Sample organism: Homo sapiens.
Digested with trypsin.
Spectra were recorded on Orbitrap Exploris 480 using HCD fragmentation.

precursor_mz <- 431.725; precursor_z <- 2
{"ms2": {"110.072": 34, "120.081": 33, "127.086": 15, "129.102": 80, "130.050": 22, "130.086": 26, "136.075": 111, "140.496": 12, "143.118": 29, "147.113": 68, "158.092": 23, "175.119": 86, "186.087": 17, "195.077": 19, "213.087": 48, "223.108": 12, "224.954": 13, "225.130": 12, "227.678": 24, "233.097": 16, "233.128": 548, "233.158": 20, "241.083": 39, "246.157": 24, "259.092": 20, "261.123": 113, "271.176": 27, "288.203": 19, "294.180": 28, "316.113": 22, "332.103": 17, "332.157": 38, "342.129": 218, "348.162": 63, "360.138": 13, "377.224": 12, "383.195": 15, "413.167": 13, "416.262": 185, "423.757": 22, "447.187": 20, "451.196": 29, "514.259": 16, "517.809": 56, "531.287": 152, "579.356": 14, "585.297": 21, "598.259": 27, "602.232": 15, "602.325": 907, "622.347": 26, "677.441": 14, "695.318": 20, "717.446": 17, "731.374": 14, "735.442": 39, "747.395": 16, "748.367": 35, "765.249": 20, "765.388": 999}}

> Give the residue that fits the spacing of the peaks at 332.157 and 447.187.
A difference of 115.030 is observed; it matches aspartate (D), residue mass 115.027.

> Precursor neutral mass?
861.435 Da, i.e. (m/z − 1.00728) × 2.

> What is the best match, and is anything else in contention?
PYADQLR (near certain)

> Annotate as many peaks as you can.
imm(Y) 136.075, y1-NH3 158.092, y1 175.119, a2 233.128, b2 261.123, y2-NH3 271.176, y2 288.203, b3 332.157, y6^2 383.195, y3 416.262, b4 447.187, y4-NH3 514.259, y4 531.287, y5-NH3 585.297, y5 602.325, y6-NH3 748.367, y6 765.388

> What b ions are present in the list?
b2, b3 and b4.

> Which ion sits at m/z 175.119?
The peak at m/z 175.119 comes from y1, that is, the last residue (R), charge 1+.

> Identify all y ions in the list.
y1, y2, y3, y4, y5 and y6.